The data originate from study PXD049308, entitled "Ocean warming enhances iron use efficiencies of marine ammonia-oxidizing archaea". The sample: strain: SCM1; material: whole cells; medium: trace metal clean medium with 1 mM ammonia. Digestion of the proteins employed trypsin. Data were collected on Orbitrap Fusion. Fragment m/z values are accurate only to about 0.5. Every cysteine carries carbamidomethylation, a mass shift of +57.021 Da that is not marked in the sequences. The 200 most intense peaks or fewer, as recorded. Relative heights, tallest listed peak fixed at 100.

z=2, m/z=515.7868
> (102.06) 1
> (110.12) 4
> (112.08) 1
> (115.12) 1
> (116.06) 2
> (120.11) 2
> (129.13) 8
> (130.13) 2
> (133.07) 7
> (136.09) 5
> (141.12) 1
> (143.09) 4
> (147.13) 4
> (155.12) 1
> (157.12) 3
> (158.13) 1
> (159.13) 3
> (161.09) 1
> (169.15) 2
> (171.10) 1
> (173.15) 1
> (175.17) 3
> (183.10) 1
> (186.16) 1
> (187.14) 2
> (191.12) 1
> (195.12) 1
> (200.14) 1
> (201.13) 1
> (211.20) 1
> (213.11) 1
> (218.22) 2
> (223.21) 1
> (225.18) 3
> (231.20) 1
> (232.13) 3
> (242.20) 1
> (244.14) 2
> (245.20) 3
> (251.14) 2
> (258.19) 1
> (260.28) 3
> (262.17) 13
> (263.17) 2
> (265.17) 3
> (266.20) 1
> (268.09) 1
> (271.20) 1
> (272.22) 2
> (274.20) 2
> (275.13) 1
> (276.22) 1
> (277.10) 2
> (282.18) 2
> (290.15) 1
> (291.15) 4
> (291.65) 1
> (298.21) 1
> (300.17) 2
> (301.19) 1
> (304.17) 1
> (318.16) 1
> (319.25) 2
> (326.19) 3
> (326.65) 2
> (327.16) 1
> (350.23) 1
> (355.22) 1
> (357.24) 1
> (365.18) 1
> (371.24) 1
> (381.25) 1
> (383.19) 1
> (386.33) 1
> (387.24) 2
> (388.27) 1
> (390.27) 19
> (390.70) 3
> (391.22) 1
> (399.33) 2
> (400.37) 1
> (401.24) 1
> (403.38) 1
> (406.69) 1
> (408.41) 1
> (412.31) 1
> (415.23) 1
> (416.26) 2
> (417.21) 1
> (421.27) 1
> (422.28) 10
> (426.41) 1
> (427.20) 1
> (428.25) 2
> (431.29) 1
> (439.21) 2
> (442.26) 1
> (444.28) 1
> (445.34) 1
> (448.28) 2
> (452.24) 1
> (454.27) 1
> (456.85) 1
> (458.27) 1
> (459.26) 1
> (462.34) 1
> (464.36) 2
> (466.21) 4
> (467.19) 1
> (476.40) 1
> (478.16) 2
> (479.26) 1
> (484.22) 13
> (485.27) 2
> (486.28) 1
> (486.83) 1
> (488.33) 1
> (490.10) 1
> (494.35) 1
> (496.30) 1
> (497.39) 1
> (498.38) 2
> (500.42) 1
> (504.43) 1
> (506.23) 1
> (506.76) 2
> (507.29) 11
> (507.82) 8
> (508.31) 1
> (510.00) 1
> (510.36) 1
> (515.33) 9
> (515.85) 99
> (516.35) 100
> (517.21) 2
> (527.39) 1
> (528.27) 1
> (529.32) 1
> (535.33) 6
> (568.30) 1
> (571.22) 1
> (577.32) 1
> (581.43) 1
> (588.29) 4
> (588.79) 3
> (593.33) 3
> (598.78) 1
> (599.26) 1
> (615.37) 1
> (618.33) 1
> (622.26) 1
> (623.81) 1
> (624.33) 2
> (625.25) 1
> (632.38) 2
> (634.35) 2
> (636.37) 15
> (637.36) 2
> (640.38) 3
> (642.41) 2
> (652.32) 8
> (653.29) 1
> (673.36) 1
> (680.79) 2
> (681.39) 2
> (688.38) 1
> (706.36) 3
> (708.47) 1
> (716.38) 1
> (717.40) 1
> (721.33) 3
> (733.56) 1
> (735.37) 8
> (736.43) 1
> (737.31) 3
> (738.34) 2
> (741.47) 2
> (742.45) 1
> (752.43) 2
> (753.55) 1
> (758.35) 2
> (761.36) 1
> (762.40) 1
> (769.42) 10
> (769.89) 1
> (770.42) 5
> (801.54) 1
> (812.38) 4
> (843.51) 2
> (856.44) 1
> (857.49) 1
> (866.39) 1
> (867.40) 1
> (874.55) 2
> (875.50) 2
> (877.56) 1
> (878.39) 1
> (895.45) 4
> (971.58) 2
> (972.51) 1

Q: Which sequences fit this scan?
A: RIEQIESR
Est. probability: 0.99

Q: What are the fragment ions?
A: y2 = 262.17; b6 = 769.42; a1 = 129.13; y1 = 175.17; y1-H2O = 157.12; b5 = 640.38; y7 = 874.55; b3 = 399.33; b6-NH3 = 752.43; parent-H2O++ = 506.76; y5 = 632.38; b4 = 527.39; b6-NH3 iso1 = 753.55; y6 = 761.36; a3 = 371.24; b3 iso1 = 400.37; a2 = 242.20

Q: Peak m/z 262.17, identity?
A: The signal at m/z 262.17 corresponds to y2, namely the last 2 residues (SR), charge 1+.